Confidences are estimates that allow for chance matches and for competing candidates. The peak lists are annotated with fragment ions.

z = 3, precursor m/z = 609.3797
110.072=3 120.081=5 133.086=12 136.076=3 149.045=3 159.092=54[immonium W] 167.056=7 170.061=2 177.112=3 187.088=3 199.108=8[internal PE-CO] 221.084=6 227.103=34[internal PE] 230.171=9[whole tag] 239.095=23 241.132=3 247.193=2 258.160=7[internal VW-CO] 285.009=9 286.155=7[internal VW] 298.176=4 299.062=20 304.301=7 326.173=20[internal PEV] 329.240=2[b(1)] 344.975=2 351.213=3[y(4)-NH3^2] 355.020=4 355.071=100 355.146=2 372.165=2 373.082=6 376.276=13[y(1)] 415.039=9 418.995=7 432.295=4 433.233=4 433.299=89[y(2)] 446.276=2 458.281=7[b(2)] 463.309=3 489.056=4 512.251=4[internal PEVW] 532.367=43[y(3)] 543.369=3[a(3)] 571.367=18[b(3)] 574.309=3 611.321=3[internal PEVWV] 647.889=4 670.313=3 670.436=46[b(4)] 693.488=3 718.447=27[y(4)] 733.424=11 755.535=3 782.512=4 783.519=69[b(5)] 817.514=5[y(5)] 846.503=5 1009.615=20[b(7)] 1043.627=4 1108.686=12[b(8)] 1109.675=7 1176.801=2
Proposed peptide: [TMT6plex]-VELVIPEVWVGK[TMT6plex] - 99%
PTMs: a TMT 6/10/11-plex tag on the N-terminus and a TMT 6/10/11-plex tag on K12
Formula: C82[13C]8H146N16[15N]2O21
Calculated mass: 1825.1119 Da
Mass error: +2.9 ppm
Bond coverage: 10 of 11
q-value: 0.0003
Source protein: Alpha-mannosidase 2C1 (Man2c1, P21139)
Location: 83-94
Measured neutral mass: 1825.117 Da

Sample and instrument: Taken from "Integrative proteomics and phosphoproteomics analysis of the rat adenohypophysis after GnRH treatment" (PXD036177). Species of origin: Rattus norvegicus. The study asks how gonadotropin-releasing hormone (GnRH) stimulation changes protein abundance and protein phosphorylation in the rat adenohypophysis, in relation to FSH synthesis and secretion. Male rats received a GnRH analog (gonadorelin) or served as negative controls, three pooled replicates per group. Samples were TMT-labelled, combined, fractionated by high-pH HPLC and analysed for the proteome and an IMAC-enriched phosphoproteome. Conditions of this sample: material: adenohypophysis; multiplexed conditions: negative control and GnRH (gonadorelin) treated. For digestion, trypsin was used. The spectra come from Q Exactive HF, and fragmentation was by HCD.